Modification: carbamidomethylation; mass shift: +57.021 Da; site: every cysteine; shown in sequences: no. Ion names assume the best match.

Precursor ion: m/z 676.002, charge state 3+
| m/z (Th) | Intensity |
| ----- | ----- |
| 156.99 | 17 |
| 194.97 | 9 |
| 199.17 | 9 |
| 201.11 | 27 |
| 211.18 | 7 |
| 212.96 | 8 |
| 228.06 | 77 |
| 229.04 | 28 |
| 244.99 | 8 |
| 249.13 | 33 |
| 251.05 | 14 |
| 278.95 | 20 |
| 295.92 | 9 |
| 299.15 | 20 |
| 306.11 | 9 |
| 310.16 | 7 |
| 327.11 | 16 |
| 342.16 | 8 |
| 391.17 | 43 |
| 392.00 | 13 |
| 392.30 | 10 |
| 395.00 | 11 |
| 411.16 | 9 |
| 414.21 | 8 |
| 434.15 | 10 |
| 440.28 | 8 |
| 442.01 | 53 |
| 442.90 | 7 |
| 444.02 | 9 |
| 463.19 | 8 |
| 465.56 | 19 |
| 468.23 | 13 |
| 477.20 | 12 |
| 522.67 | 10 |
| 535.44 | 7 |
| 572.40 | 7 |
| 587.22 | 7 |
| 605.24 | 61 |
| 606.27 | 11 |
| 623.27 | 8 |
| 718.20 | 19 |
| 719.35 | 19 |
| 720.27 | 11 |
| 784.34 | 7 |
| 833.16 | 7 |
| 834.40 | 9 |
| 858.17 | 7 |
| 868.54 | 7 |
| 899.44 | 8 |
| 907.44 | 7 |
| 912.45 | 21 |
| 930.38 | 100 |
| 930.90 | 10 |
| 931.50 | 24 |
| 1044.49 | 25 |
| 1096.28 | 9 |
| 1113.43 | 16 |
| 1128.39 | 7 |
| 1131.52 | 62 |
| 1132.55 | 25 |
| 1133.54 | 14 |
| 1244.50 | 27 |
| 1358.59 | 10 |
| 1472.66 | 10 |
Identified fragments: [(228.06, "b2"), (310.16, "y2"), (391.17, "b3"), (392.00, "b3+i"), (411.16, "y3"), (465.56, "y8²⁺"), (468.23, "y4"), (522.67, "y9²⁺"), (587.22, "y5-H2O"), (605.24, "y5"), (606.27, "y5+i"), (623.27, "y11²⁺"), (718.20, "y6"), (912.45, "y8-H2O"), (930.38, "y8"), (1044.49, "y9"), (1113.43, "y10-H2O"), (1131.52, "y10"), (1132.55, "y10+i"), (1244.50, "y11"), (1472.66, "y13")]
Top hit: [+43.0058]-ALYYDLISNPDIHGTYK, probability 0.85
Elemental formula: C93H136N22O29; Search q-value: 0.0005; Precursor neutral mass: 2024.984 Da

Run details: The proteins had been digested by trypsin. MS2 fragmentation method: HCD. Fragment masses are of low resolution, good to about 0.5 m/z.